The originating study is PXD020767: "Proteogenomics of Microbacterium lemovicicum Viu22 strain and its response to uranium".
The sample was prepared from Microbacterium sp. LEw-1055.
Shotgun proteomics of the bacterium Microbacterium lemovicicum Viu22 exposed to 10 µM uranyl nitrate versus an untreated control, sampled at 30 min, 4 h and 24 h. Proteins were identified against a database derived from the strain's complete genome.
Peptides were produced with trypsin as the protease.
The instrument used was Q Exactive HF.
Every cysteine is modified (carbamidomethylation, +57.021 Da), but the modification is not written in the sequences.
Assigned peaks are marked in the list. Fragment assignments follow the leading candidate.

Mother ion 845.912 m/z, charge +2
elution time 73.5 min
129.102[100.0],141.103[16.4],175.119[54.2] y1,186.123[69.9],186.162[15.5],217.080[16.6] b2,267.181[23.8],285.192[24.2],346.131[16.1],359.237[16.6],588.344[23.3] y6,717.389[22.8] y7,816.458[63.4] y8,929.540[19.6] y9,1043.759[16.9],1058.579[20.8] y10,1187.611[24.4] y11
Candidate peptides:
  ESATDEEIVEAAVATR - 0.98
Mods: none | Intensity explained: 45% | Backbone bonds with an ion: 8 of 15 | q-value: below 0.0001 | Source protein: Fatty acid ABC transporter ATP-binding/permease protein (RSA3_09435, A0A147F7I0) | Neutral mass: 1689.809 Da